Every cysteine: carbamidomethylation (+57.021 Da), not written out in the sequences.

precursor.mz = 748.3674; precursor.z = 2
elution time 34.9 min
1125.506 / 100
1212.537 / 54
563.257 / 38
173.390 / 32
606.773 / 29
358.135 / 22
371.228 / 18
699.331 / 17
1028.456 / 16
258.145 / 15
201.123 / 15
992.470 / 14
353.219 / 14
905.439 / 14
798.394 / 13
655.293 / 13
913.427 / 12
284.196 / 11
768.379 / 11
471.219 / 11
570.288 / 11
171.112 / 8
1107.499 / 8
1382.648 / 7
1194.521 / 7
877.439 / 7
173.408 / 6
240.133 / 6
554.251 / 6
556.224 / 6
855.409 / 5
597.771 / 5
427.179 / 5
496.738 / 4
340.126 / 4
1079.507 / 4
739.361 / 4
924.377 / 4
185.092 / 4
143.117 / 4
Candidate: LGISPDDVEVLHSD, very strong, 99%
Elemental formula: C64H102N16O25
Theoretical neutral mass: 1494.7202 Da
Precursor error: +0.0 ppm
Bond coverage: 11 of 13
Protein: Carbon monoxide dehydrogenase large chain (cutL1, A0A0D8FW69)
Protein's organism: Ferrimicrobium acidiphilum
Peak annotations:
1125.506 / 100 (y10)
1212.537 / 54 (y11)
563.257 / 38 (y10++)
173.390 / 32 (unknown)
606.773 / 29 (y11++)
358.135 / 22 (y3)
371.228 / 18 (b4)
699.331 / 17 (y6)
1028.456 / 16 (y9)
258.145 / 15 (int. GIS)
201.123 / 15 (int. IS)
992.470 / 14 (unknown)
353.219 / 14 (b4-H2O)
905.439 / 14 (unknown)
798.394 / 13 (y7)
655.293 / 13 (int. PDDVEV)
913.427 / 12 (y8)
284.196 / 11 (b3)
768.379 / 11 (unknown)
471.219 / 11 (y4)
570.288 / 11 (y5)
171.112 / 8 (b2)
1107.499 / 8 (y10-H2O)
1382.648 / 7 (y13)
1194.521 / 7 (y11-H2O)
877.439 / 7 (unknown)
173.408 / 6 (unknown)
240.133 / 6 (int. GIS-H2O)
554.251 / 6 (y10-H2O++)
556.224 / 6 (int. PDDVE)
855.409 / 5 (unknown)
597.771 / 5 (y11-H2O++)
427.179 / 5 (int. PDDV)
496.738 / 4 (unknown)
340.126 / 4 (y3-H2O)
1079.507 / 4 (unknown)
739.361 / 4 (precursor-H2O++)
924.377 / 4 (unknown)
185.092 / 4 (int. SP)
143.117 / 4 (a2)

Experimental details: The origin of the sample is Ferrimicrobium acidiphilum DSM 19497. Conditions of this sample: run type: fraction series; strain: DSM 19497; material: cells; fraction: basic reverse phase fraction 06. Proteolysis: trypsin. Instrument: Orbitrap Fusion, HCD.